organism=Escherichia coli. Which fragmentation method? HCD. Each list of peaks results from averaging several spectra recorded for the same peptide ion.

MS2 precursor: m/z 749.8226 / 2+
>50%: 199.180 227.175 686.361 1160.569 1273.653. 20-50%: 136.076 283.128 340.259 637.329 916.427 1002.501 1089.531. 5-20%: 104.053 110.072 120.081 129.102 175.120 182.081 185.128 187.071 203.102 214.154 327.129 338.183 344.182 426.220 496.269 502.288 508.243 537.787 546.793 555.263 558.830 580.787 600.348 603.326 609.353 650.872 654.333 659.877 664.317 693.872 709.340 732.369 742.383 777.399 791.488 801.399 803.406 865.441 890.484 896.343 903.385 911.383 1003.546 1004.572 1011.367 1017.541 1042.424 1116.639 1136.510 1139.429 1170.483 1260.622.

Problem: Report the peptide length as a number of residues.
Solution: It contains 13 residues.

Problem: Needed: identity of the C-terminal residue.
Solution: Arginine [R].

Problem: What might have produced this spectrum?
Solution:
  SGM[+15.9949]AGYDFVEHNR | 99%

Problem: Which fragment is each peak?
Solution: Imm-M (104.053), Imm-H (110.072), Imm-F (120.081), Imm-Y (136.076), y1 (175.120), y3 (426.220), y4 (555.263), y5 (654.333), y6 (801.399), y7 (916.427), y9 (1136.510)